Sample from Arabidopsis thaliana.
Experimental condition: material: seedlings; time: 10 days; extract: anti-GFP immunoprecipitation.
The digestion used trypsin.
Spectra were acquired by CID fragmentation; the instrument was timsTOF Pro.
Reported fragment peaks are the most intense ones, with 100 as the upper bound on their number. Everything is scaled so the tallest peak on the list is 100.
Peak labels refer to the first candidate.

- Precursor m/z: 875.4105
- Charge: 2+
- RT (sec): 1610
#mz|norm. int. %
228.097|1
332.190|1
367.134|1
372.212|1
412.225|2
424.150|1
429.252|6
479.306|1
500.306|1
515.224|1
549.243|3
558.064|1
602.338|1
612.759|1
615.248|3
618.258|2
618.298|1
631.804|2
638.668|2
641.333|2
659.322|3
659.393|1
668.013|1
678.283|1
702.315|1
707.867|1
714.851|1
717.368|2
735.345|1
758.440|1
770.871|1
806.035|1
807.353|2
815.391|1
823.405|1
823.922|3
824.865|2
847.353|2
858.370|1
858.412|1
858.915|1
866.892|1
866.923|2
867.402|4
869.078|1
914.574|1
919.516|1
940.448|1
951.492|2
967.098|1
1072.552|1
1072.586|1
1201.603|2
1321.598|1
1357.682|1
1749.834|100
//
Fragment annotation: 429.252 [y(4)]; 1072.552 [y(9)]; 1201.603 [y(10) +E]; 707.867 [y(12)(2+) +VN]; 549.243 [b(5)]; 678.283 [b(6) +E]; 1321.598 [b(11)]; 412.225 [y(4)-NH3]; 1749.834 [parent]
First choice: YGDVNEWEEKAPNAK
Conf.: 0.90
Theoretical neutral mass: 1748.8006 Da
Mass error: +3.4 ppm
Explained intensity: 63%
Bond coverage: 4 of 14
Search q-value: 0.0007
Observed mass: 1748.806 Da
Order not fixed by the main ion series: Y1-D3, V4-N5, W7-A11, P12-K15